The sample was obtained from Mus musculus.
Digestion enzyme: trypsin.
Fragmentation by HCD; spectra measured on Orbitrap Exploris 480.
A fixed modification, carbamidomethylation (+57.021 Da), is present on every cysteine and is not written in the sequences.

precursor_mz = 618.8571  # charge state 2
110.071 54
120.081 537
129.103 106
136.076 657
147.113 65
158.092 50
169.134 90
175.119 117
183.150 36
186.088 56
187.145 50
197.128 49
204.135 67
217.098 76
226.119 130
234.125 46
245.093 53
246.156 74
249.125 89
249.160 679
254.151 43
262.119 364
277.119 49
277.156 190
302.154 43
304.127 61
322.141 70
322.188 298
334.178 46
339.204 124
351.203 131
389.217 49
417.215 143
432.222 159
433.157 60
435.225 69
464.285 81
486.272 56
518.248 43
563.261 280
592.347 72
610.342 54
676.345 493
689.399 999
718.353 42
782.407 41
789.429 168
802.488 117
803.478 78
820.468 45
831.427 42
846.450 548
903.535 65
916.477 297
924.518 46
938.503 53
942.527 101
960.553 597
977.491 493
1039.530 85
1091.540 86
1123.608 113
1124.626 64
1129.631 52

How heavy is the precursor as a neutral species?
The value is 1235.700 Da, the product of (m/z − 1.00728) and 2.

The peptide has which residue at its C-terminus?
K (lysine).

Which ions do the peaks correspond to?
F immonium at 120.081; y(1)-H2O at 129.103; Y immonium at 136.076; y(1) at 147.113; y(2) at 204.135; internal PQ at 226.119; a(2) at 249.160; b(2) at 277.156; internal YGT at 322.141; b(3) at 334.178; internal IPQ at 339.204; y(3) at 351.203; internal QIF at 389.217; b(4)-H2O at 417.215; b(4) at 435.225; y(4) at 464.285; internal PQIF at 486.272; y(5) at 592.347; prec-NH3 2+ at 610.342; y(6) at 689.399; y(7) at 802.488; y(8) at 903.535; y(9) at 960.553; y(10) at 1123.608

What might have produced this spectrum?
LYGTIPQIFGK
ID confidence: 0.99

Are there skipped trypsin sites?
None.